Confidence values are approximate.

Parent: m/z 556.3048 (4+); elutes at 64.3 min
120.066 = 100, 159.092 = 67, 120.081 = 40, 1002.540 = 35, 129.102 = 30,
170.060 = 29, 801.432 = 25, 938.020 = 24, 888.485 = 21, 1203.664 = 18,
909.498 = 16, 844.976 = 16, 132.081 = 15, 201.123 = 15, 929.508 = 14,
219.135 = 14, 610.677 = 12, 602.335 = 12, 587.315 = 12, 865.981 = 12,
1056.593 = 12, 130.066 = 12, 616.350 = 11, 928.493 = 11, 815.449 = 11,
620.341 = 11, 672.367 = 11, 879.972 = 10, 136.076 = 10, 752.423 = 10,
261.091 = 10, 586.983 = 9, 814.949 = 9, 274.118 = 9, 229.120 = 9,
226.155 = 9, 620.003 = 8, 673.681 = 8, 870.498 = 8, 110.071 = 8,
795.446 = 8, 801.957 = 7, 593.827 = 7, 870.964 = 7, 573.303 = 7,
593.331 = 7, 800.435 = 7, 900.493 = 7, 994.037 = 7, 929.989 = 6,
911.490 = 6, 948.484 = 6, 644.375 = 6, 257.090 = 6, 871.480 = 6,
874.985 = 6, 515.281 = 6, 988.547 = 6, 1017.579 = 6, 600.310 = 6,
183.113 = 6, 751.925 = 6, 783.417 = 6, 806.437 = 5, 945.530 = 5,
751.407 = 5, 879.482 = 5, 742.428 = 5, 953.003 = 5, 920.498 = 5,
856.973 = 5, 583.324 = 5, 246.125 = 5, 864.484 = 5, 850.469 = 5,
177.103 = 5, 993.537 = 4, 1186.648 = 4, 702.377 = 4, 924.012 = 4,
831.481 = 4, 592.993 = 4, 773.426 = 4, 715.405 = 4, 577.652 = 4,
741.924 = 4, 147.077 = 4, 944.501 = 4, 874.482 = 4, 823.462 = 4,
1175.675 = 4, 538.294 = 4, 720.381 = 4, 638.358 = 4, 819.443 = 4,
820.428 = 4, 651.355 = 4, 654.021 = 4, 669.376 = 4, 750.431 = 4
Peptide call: WSVARLSQKFPKAEFVEVT (99%)
PTMs: none | Chemical formula: C104H160N26O28 | Calculated monoisotopic mass: 2221.1895 Da | Precursor error: +0.2 ppm | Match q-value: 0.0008 | Organism: Bos taurus | Order not fixed by the main ion series: W1-S2, V3-S7, P11-A13
Fragment annotation:
y(1)	120.066
imm(F)	120.081
imm(W)	159.092
y(2)-H2O	201.123
y(2)	219.135
internal PK	226.155
internal VE	229.120
a(2)	246.125
b(2)	274.118
internal PKAEF	573.303
b(10)-H2O++	593.331
b(10)-NH3++	593.827
b(10)++	602.335
internal PKAEFV	672.367
b(13)++	750.431
b(7)-NH3	783.417
b(7)	800.435
b(14)-NH3++	806.437
b(14)++	814.949
b(14)++ 13C	815.449
b(15)-H2O++	879.482
b(15)-NH3++	879.972
b(15)++	888.485
b(8)	928.493
b(16)-NH3++	929.508
b(16)++	938.020
b(17)-H2O++	993.537
b(17)-H2O++ 13C	994.037
b(17)++	1002.540
b(9)	1056.593
a(10)	1175.675
b(10)-NH3	1186.648
b(10)	1203.664

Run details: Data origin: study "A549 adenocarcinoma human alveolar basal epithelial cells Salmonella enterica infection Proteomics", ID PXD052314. The study's record names Escherichia coli and Homo sapiens. Recorded for this sample: strain: A549; material: cells. The analysis was done without digesting the sample with a protease. Acquisition: HCD on Orbitrap Exploris 480.